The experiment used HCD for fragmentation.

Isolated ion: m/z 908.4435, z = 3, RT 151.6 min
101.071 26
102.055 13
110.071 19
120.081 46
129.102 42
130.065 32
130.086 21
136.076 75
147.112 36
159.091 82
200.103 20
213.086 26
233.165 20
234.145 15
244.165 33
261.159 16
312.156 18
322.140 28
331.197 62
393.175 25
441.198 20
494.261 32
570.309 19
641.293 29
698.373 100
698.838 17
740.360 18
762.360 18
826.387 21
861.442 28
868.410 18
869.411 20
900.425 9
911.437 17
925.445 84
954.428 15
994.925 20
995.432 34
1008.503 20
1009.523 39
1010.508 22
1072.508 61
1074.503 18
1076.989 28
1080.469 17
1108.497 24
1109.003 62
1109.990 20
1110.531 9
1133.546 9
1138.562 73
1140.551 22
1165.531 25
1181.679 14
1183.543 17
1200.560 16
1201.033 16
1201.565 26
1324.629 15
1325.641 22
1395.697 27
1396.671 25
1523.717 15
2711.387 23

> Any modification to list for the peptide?
Yes, report oxidation on M19.

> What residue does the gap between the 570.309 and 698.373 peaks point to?
The gap equals 128.064 and corresponds to glutamine (Q), which has a residue mass of 128.059.

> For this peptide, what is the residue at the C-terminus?
K, lysine.

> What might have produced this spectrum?
  VRQWQPDVEWAQQFGGAVM[+15.9949]YPSK, very strong, 99%

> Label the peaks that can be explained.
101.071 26 imm. Q
102.055 13 imm. E
110.071 19 ?
120.081 46 b2-NH3²⁺
129.102 42 y1-H2O
130.065 32 ?
130.086 21 y1-NH3
136.076 75 imm. Y
147.112 36 y1
159.091 82 imm. W
200.103 20 int. AQ
213.086 26 int. PD
233.165 20 ?
234.145 15 y2
244.165 33 ?
261.159 16 ?
312.156 18 int. PDV
322.140 28 ?
331.197 62 y3
393.175 25 ?
441.198 20 int. PDVE
494.261 32 y4
570.309 19 b4
641.293 29 y5
698.373 100 b5
698.838 17 ?
740.360 18 y6
762.360 18 b12²⁺
826.387 21 b13²⁺
861.442 28 y9-CH4SO
868.410 18 y8
869.411 20 ?
900.425 9 ?
911.437 17 ?
925.445 84 y9
954.428 15 ?
994.925 20 ?
995.432 34 ?
1008.503 20 ?
1009.523 39 b8
1010.508 22 ?
1072.508 61 y10
1074.503 18 ?
1076.989 28 ?
1080.469 17 ?
1108.497 24 ?
1109.003 62 ?
1109.990 20 ?
1110.531 9 ?
1133.546 9 ?
1138.562 73 b9
1140.551 22 ?
1165.531 25 ?
1181.679 14 ?
1183.543 17 y11-NH3
1200.560 16 y11
1201.033 16 ?
1201.565 26 ?
1324.629 15 b10
1325.641 22 b10+i
1395.697 27 b11
1396.671 25 ?
1523.717 15 b12
2711.387 23 ?

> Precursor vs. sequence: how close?
We calculate m/z 908.4393, so the error is +4.6 ppm.

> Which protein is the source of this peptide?
NADH dehydrogenase [ubiquinone] iron-sulfur protein 2, mitochondrial (NDUFS2, O75306), residues 34 to 56.

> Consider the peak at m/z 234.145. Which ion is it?
The annotation at m/z 234.145 is y2, which stands for the last 2 residues (SK), charge 1+.